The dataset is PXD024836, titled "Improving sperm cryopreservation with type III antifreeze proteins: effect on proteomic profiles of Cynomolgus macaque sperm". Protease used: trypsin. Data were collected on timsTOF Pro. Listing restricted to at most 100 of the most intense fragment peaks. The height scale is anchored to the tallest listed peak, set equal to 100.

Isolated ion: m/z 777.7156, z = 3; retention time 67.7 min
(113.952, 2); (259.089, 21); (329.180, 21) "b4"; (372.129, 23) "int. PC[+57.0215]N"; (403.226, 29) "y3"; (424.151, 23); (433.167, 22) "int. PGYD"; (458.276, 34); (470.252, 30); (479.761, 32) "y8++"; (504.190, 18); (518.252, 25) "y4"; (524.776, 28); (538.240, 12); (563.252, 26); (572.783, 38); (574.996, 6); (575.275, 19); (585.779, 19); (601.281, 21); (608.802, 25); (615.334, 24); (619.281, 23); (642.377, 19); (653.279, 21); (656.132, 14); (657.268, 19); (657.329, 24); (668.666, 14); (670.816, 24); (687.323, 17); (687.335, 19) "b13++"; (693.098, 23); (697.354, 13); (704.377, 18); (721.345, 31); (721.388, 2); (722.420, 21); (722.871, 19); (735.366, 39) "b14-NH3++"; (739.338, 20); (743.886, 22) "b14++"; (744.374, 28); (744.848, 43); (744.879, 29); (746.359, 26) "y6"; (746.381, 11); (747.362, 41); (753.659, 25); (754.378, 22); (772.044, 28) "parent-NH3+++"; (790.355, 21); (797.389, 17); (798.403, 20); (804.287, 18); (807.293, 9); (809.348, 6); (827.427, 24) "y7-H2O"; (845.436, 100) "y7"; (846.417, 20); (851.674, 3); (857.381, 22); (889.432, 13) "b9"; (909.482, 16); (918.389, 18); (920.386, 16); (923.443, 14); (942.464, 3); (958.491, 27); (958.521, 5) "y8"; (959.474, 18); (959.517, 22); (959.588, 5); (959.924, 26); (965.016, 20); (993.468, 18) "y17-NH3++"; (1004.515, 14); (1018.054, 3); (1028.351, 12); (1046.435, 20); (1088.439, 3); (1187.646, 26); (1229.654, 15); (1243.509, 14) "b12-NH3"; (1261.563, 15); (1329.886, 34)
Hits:
  GGITKPGYDPC[+57.0215]NLLVDLDDLR - probable
Modified residues: carbamidomethylation on C11; Elemental formula: C101H163N27O34S; Theoretical neutral mass: 2330.1576 Da; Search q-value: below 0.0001; Order taken from the database: G1-T4, K5-D9, P10-L13, D16-L17, D19-R21